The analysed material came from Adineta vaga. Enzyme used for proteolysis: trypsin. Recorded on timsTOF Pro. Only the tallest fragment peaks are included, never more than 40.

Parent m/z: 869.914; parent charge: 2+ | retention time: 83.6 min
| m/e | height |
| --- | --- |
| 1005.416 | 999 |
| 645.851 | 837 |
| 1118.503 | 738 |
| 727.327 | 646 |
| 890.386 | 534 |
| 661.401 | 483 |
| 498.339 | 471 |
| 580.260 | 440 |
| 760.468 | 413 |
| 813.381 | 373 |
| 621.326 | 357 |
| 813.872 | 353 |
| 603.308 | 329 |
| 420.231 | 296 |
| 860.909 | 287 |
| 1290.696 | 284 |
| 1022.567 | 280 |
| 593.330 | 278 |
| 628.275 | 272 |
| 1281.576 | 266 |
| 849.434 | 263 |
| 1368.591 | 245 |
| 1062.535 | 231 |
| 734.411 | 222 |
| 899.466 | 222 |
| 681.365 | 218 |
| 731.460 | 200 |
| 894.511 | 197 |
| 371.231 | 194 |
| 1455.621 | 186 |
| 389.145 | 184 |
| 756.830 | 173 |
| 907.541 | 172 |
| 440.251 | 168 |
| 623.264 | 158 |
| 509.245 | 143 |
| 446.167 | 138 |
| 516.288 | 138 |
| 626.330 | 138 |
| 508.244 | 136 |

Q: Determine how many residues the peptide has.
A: The peptide has 14 residues.

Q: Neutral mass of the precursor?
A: Neutral mass = 2 × (m/z − 1.00728) = 1737.813 Da.

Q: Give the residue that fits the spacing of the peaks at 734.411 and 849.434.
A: Observed difference: 115.023. Matching residue: aspartate (D). Residue mass: 115.027.

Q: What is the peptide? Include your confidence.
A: LLGSSYLDYFC(cam)C(cam)LK (confidence 99%)

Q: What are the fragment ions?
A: 371.23 (b4), 420.23 (y3), 440.25 (b5-H2O), 580.26 (y4), 593.33 (a6), 603.31 (b6-H2O), 621.33 (b6), 727.33 (y5), 734.41 (b7), 756.83 (y12(2+)), 813.38 (y13(2+)), 849.43 (b8), 860.91 (precursor-H2O(2+)), 890.39 (y6), 1005.42 (y7), 1118.50 (y8), 1281.58 (y9), 1368.59 (y10), 1455.62 (y11)

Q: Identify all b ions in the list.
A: b4, b6, b7 and b8.

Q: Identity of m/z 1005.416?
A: The peak at m/z 1005.416 is y7: the last 7 residues (DYFCCLK), charge 1+.

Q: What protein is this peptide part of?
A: CDK5 regulatory subunit-associated protein 3 (EDS130_LOCUS43226, A0A815U3U5, Adineta ricciae), residues 56 to 69; number of other genes with the same peptide: 7.